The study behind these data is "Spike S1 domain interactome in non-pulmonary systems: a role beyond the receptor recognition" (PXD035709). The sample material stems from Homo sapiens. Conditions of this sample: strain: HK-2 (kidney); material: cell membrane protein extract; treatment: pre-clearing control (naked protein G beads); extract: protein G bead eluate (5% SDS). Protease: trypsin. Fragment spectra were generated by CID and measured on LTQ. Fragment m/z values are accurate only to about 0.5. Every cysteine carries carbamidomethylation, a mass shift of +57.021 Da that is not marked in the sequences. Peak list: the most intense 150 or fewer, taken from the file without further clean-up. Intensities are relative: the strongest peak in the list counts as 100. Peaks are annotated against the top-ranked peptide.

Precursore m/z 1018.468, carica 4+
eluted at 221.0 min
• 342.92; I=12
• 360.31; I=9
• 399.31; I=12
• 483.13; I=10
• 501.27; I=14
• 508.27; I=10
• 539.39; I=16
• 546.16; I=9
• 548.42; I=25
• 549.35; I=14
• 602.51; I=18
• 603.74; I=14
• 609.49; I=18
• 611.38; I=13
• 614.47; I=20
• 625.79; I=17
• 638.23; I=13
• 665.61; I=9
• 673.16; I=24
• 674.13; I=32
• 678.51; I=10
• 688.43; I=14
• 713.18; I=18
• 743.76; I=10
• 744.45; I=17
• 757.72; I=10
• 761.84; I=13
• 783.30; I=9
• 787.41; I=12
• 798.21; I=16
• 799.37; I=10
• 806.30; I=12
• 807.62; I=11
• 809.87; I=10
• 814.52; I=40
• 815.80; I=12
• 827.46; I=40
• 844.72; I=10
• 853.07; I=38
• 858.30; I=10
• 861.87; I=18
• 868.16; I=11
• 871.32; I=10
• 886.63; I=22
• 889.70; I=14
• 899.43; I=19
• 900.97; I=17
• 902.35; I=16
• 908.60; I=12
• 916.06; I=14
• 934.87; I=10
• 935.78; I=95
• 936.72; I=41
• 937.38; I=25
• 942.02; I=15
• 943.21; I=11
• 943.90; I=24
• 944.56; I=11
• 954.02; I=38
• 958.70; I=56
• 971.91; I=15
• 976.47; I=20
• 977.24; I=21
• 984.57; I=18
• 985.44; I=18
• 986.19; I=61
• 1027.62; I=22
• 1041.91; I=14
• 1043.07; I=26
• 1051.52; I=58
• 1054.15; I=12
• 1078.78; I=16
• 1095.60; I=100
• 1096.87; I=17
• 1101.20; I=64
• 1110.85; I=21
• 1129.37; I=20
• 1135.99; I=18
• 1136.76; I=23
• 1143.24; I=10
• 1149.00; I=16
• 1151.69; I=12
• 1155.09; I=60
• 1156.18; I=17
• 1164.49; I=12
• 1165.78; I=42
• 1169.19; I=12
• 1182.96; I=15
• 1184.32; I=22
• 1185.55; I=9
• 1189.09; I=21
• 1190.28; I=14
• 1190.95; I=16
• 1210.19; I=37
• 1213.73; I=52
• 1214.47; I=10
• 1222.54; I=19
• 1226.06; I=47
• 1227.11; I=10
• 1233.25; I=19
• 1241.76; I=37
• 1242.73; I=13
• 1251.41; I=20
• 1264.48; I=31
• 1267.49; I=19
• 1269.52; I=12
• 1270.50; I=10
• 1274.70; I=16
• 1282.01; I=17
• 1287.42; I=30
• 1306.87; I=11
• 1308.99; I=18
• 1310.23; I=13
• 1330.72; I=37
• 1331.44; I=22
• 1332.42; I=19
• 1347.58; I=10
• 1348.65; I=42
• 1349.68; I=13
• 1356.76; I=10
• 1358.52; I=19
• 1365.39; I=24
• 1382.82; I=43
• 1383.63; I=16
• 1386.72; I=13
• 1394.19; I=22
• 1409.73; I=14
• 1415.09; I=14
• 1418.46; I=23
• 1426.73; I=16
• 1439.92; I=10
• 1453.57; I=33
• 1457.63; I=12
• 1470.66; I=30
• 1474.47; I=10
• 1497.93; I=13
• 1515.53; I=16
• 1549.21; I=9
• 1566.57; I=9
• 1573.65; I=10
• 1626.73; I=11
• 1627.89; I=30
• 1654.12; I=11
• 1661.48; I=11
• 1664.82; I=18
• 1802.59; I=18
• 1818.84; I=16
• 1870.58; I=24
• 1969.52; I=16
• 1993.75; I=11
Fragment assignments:
508.27,y4
609.49,y5
1095.60,y9
1470.66,y12
958.70,y17²⁺
1051.52,y19²⁺
1101.20,y20²⁺
1165.78,y21²⁺
827.46,b8
1027.62,b10
1627.89,b15
1078.78,b20²⁺
1135.99,b21²⁺
1164.49,b22²⁺
1415.09,b27²⁺
1241.76,b24-H2O²⁺
1348.65,b26-H2O²⁺
Best match: SLGQNPTEAELQDMINEVDADGN(+0.98)GTIDFPEFLTMMAR [likely]
Observed mass: 4069.843 Da